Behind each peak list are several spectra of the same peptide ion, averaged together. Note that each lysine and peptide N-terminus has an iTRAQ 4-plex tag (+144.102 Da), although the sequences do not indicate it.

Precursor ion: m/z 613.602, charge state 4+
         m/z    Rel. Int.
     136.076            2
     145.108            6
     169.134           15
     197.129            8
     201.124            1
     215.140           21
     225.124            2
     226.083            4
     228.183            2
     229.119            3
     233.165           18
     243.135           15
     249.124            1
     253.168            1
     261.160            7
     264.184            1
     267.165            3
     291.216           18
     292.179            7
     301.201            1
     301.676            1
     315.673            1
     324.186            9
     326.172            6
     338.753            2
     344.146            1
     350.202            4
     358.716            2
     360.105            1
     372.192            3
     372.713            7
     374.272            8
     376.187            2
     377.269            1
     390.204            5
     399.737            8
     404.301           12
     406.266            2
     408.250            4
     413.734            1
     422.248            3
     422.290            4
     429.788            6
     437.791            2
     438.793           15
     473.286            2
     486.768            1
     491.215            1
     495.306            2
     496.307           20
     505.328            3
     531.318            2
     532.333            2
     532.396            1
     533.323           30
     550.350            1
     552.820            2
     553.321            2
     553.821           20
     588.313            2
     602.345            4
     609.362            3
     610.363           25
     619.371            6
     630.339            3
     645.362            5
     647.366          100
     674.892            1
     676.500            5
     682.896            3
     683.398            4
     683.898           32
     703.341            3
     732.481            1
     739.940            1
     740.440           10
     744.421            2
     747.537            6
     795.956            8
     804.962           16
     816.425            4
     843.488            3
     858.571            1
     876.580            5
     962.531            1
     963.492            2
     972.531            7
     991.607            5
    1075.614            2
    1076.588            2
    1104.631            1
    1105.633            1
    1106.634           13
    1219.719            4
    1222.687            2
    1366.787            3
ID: FLQNPVEIFIDDEAKLK (99%)
Modifications: only the fixed ones
Cleavages seen: 15 of 16
Stretches of unproven order: L2-Q3
What each peak is: 145.108 (cleaved tag) | 169.134 (int(PV-CO)) | 197.129 (int(PV)) | 201.124 (int(VE-CO)) | 215.140 (int(EI-CO)) | 225.124 (int(EI-H2O)) | 229.119 (int(VE)) | 233.165 (int(IF-CO)) | 243.135 (int(EI)) | 261.160 (int(IF)) | 264.184 (a1) | 291.216 (y1) | 292.179 (b1) | 326.172 (int(PVE)) | 338.753 (y3 2+) | 344.146 (int(IDD)) | 360.105 (int(DDE)) | 372.192 (int(EIF-H2O)) | 374.272 (y4 2+) | 376.187 (int(FID)) | 377.269 (a2) | 390.204 (int(EIF)) | 404.301 (y2) | 429.788 (y5-H2O 2+) | 438.793 (y5 2+) | 473.286 (int(EAK)) | 491.215 (int(FIDD)) | 496.307 (y6 2+) | 505.328 (a3) | 533.323 (b3) | 553.821 (y7 2+) | 588.313 (int(DEAK)) | 602.345 (y13 3+) | 610.363 (y8 2+) | 619.371 (a4) | 630.339 (b4-NH3) | 647.366 (b4) | 674.892 (y9-H2O 2+) | 676.500 (y3) | 683.898 (y9 2+) | 740.440 (y10 2+) | 744.421 (b5) | 747.537 (y4) | 795.956 (y11-H2O 2+) | 804.962 (y11 2+) | 843.488 (b6) | 858.571 (y5-H2O) | 876.580 (y5) | 972.531 (b7) | 991.607 (y6) | 1106.634 (y7) | 1219.719 (y8) | 1366.787 (y9)

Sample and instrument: The sample derives from Plasmodium falciparum. Dissociation method: HCD.